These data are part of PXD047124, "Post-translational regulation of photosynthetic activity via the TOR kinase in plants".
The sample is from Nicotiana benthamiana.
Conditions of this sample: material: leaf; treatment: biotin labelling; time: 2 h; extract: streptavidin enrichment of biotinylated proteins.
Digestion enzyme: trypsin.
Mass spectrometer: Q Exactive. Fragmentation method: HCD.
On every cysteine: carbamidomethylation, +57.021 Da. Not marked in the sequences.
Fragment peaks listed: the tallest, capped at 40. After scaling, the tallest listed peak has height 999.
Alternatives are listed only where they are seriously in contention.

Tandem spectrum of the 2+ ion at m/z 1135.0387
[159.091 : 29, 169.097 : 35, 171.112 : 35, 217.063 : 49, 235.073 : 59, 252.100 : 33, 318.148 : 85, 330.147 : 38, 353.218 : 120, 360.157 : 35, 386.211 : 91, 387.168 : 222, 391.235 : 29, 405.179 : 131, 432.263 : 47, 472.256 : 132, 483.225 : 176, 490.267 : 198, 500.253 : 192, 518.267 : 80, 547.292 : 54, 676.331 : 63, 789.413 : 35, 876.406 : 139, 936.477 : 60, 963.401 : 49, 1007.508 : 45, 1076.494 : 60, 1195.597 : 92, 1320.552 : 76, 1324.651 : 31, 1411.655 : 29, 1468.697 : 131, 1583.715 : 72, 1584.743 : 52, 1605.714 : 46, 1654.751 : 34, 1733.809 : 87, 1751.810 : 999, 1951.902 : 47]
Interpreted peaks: 432.263 (y3), 547.292 (y4), 676.331 (y5), 789.413 (y6), 936.477 (y7), 1007.508 (y8), 1195.597 (y10), 1324.651 (y11), 1411.655 (y12), 1468.697 (y13), 1583.715 (y14), 1654.751 (y15), 1751.810 (y16), 876.406 (y16^2), 1951.902 (y18), 171.112 (b2), 318.148 (b3), 405.179 (b4), 518.267 (b5), 1733.809 (y16-H2O), 387.168 (b4-H2O), 500.253 (b5-H2O), 490.267 (a5), 169.097 (internal PA), 217.063 (internal M[+15.9949]S-H2O), 235.073 (internal M[+15.9949]S), 159.091 (imm(W))
Interpretation: GLM[+15.9949]SLPADGSESTAFIEDWVK
Reliability: 99%
PTMs: oxidation on M3 | Molecular formula: C100H153N23O35S | Theoretical neutral mass: 2268.0620 Da | Bond coverage: 16 of 20 | Order not shown by the fragments: G1-L2, S12-T13, W19-K21